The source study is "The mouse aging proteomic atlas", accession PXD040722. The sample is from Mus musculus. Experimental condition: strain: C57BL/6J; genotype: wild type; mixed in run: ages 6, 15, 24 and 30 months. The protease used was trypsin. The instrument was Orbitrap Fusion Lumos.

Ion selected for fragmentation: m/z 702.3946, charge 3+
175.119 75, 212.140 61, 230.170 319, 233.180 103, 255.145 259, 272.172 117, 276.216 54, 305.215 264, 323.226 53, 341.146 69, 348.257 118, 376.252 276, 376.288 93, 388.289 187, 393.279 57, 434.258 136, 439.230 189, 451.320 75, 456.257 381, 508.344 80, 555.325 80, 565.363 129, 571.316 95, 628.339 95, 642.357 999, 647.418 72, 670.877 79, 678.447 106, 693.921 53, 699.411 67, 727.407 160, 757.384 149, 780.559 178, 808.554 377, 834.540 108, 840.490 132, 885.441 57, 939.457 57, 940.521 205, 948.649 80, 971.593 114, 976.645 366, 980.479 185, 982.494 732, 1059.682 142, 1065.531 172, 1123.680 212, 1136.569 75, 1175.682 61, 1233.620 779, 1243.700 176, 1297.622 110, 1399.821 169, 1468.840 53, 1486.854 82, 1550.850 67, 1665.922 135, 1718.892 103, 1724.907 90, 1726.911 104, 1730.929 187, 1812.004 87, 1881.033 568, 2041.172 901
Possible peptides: {"(+304.21)-AK(+304.21)PAM(+15.99)PQDSVPSPR": "confident"}
Molecular formula: C79[13C]14H155N21[15N]4O27S
Monoisotopic mass: 2104.1596 Da
Precursor error: +1.1 ppm
Share of listed intensity explained: 56%
Protein: ATP-citrate synthase (Acly, Q3V117)
Protein's organism: Mus musculus
Observed mass: 2104.162 Da
Order not shown by the fragments: P3-A4, P11-S12
Identified fragments:
| m/z | ion |
|---|---|
| 175.12 | y1 |
| 272.17 | y2 |
| 456.26 | y4 |
| 555.33 | y5 |
| 642.36 | y6 |
| 757.38 | y7 |
| 885.44 | y8 |
| 982.49 | y9 |
| 1297.62 | y12 |
| 376.25 | b1 |
| 808.55 | b2 |
| 976.65 | b4 |
| 1123.68 | b5 |
| 1550.85 | b9 |
| 255.15 | y2-NH3 |
| 439.23 | y4-NH3 |
| 1065.53 | y10-CH4SO |
| 1136.57 | y11-CH4SO |
| 1233.62 | y12-CH4SO |
| 1665.92 | y13-CH4SO |
| 1059.68 | b5-CH4SO |
| 1399.82 | b8-CH4SO |
| 1486.85 | b9-CH4SO |
| 348.26 | a1 |
| 780.56 | a2 |
| 948.65 | a4 |
| 341.15 | int. PQD |
| 305.22 | tag ion |